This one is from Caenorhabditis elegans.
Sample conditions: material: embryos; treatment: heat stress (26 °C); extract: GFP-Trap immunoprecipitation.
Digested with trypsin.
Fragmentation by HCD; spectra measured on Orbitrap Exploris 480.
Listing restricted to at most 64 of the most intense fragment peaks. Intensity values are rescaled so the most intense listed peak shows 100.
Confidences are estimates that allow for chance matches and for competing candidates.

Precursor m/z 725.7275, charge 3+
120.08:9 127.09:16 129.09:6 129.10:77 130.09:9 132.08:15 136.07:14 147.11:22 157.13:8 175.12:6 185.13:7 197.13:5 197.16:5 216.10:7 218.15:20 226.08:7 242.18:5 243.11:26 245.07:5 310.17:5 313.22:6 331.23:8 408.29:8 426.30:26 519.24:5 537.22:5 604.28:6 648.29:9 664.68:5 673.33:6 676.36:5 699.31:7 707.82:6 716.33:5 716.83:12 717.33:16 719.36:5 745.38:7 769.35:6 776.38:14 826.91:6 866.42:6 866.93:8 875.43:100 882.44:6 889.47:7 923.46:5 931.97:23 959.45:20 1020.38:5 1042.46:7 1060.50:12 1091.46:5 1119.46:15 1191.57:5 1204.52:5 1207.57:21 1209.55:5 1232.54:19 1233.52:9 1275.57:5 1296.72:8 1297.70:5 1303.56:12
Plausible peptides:
1. ALKLPYTEEQLIKEEQSR, probability 99%
Mods: none | Theoretical neutral mass: 2174.1583 Da | Explained intensity: 35% | Cleavages seen: 10 of 17 | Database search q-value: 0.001 | Source protein: RNA-binding protein RO60 (rop-1, Q27274) | Taxon: Caenorhabditis elegans | Measured neutral mass: 2174.161 Da
Peaks accounted for: 175.12 -> y1 | 519.24 -> y4 | 648.29 -> y5 | 776.38 -> y6 | 889.47 -> y7 | 745.38 -> y12^2+ | 826.91 -> y13^2+ | 875.43 -> y14^2+ | 931.97 -> y15^2+ | 185.13 -> b2 | 313.22 -> b3 | 426.30 -> b4 | 866.42 -> y14-H2O^2+ | 866.93 -> y14-NH3^2+ | 923.46 -> y15-NH3^2+ | 408.29 -> b4-H2O | 157.13 -> a2 | 136.07 -> imm Y